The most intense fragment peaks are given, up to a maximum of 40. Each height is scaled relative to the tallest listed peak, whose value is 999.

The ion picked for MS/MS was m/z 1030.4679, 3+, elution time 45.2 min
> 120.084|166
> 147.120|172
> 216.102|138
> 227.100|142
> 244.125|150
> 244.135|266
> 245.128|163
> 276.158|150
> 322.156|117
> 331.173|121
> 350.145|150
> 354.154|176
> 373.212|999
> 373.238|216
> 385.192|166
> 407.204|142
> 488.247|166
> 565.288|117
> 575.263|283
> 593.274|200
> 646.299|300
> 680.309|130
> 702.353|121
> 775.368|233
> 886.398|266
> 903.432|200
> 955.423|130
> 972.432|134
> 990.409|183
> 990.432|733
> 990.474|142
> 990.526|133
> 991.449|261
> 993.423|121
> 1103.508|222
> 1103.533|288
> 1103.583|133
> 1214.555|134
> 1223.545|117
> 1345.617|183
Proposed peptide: SGVYWSWNKDSASFENQLSQEASDPEK
Conf.: confident, 99%
Other contenders: none
Modified residues: none
Formula: C135H193N35O49
Monoisotopic mass: 3088.3686 Da
Mass error: +4.3 ppm
Explained intensity: 73%
Backbone bonds with an ion: 16 of 26
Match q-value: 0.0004
Observed mass: 3088.382 Da
Order not fixed by the main ion series: S1-V3, W7-K9, S11-E15, N16-Q17, E26-K27
Peak annotations: 276.158 [y2]; 373.212 [y3]; 488.247 [y4]; 575.263 [y5]; 646.299 [y6]; 775.368 [y7]; 903.432 [y8]; 990.432 [y9]; 1103.533 [y10]; 1345.617 [y12]; 991.449 [y18²⁺]; 244.125 [b3]; 407.204 [b4]; 593.274 [b5]; 680.309 [b6]; 1223.545 [b10]; 886.398 [y8-NH3]; 972.432 [y9-H2O]; 1214.555 [y11-NH3]; 1103.508 [y20-H2O²⁺]; 565.288 [a5]; 216.102 [int SQ]; 227.100 [int PE]; 244.135 [int KD]; 120.084 [immonium F]

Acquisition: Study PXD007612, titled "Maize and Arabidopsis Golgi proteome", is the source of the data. Species listed for the study: Arabidopsis thaliana and Zea mays. Digestion was done with trypsin. Instrument for these spectra: TripleTOF 5600.